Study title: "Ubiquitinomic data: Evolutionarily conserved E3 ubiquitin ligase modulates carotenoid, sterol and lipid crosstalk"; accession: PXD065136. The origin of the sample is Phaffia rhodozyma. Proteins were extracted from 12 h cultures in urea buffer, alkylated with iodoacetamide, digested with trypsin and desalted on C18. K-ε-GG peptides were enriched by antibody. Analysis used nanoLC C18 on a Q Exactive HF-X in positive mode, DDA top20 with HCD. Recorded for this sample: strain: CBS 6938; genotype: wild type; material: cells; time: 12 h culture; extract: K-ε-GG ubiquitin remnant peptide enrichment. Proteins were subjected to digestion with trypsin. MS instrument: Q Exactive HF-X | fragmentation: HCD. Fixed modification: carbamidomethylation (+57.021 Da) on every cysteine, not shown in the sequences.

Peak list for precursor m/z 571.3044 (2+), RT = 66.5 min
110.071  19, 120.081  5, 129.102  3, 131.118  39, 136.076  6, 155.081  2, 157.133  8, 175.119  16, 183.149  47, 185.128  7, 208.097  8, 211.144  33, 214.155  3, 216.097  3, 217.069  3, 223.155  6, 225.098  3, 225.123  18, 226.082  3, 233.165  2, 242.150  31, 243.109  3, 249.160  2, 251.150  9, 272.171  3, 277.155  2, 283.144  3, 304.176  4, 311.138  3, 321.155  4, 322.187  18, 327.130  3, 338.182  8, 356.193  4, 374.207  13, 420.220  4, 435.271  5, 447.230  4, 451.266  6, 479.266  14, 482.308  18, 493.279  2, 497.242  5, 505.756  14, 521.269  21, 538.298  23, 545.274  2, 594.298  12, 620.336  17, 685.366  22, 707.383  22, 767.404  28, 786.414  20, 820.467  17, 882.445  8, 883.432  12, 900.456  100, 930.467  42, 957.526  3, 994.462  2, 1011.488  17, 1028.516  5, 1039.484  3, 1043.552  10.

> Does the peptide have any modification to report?
No reportable modification.

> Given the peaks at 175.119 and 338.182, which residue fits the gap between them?
Gap of 163.063 observed, consistent with residue mass 163.063 for tyrosine (Y).

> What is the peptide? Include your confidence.
LQNTFSLYR, 0.99

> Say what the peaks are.
y1 175.119
y2 338.182
y3 451.266
y4 538.298
y5 685.366
y6 786.414
y7 900.456
y8 1028.516
b2 242.150
b3 356.193
y2-NH3 321.155
y4-NH3 521.269
y7-H2O 882.445
y7-NH3 883.432
y8-NH3 1011.488
y8-H2O++ 505.756
b2-NH3 225.123
a2 214.155
int. NT 216.097
int. QN 243.109
int. LY-CO 249.160
int. LY 277.155
Imm-F 120.081
Imm-Y 136.076